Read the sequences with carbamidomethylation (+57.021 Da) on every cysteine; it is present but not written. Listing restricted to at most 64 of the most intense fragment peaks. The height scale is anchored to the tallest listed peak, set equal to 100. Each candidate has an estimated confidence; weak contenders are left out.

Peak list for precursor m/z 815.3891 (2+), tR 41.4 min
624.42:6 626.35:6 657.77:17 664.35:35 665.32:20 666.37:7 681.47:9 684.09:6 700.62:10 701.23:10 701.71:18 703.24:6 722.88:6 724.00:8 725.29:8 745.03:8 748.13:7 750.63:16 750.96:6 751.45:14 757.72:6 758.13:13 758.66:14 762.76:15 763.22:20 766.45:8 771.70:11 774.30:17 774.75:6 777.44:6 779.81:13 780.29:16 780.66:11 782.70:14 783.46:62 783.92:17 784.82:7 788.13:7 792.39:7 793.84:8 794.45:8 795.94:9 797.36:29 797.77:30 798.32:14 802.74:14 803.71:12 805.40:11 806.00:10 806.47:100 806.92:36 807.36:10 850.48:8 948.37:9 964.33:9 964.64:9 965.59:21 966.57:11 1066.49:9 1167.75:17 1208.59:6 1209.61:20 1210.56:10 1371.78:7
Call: EADFTTDDM(+15.99)ILSKK
P(correct): 0.90
Chemical formula: C69H112N16O27S
Calculated monoisotopic mass: 1628.7604 Da
Error: +2.0 ppm
Backbone bonds with an ion: 5 of 13
Stretches of unproven order: A2-F4, D8-K14
Ion assignments: 850.48 y7, 965.59 y8, 1066.49 y9, 1167.75 y10, 750.96 y13^2, 780.29 b7, 806.47 p-H2O^2, 966.57 y8 iso1

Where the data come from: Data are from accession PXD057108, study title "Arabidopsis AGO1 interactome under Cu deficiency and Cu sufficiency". The specimen is from Arabidopsis thaliana. Recorded for this sample: strain: Col-0; material: seedlings; time: 12 days growth; extract: Strep-Tactin affinity purification of TST-AGO1 complexes. The protein sample was treated with trypsin for digestion. Tandem mass spectra were obtained on Orbitrap Fusion by means of CID fragmentation. Fragments were measured at unit resolution, so match them within 0.5 m/z.